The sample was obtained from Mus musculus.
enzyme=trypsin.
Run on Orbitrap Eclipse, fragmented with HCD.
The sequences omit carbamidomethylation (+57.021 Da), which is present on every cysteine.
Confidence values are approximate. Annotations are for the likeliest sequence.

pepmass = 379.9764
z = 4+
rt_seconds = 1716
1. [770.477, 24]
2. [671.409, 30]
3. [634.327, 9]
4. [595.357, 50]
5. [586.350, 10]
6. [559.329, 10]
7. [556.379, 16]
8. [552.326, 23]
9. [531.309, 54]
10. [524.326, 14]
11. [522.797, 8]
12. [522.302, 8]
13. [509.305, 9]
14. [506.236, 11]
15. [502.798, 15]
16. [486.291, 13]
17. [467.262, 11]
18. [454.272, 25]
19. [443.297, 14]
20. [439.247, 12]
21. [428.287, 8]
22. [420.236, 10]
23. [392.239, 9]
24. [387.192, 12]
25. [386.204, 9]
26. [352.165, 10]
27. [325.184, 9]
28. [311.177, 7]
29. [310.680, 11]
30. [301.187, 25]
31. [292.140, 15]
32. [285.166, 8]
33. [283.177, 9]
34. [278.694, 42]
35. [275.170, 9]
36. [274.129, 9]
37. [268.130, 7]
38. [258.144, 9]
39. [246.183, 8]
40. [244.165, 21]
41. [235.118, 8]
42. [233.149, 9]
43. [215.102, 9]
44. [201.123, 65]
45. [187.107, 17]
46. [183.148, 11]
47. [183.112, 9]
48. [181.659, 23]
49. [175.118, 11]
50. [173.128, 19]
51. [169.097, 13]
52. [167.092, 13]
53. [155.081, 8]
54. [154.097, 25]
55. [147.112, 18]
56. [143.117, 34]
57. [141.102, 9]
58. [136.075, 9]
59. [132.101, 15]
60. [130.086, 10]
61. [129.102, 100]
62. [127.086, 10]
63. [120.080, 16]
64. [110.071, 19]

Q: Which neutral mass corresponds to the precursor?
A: It comes to 1515.876 Da, via (m/z − 1.00728) × 4.

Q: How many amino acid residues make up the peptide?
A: A total of 14 residues.

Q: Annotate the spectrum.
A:
* 147.112 = y1 +K
* 244.165 = y2 +P
* 301.187 = y3 +G
* 443.297 = y4 +K[Methyl]
* 556.379 = y5 +L
* 278.694 = y5 2+
* 671.409 = y6 +D
* 770.477 = y7 +V
* 454.272 = y8 2+ +H
* 502.798 = y9 2+ +P
* 531.309 = y10 2+ +G
* 595.357 = y11 2+ +K
* 215.102 = b2 +VD
* 129.102 = y1-H2O
* 130.086 = y1-NH3
* 283.177 = y3-H2O
* 522.302 = y10-H2O 2+
* 522.797 = y10-NH3 2+
* 586.350 = y11-H2O 2+
* 187.107 = a2
* 292.140 = int GPH
* 352.165 = int HVD
* 420.236 = int KGPH
* 110.071 = immonium H

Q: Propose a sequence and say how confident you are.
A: VDLKGPHVDLK[Methyl]GPK
Reliability: highly likely, 90%

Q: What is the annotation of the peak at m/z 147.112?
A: Ion: y1. m/z: 147.112. Corresponds to the last residue (K), charge 1+.

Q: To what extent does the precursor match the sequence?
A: The calculated m/z equals 379.9766; accordingly, the error equals -0.5 ppm.

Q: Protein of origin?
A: AHNAK nucleoprotein 2 (Ahnak2, A0A7N9VR94), residues 603 to 616.

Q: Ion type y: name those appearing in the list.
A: y1, y2, y3, y4, y5, y6, y7, y8, y9, y10 and y11.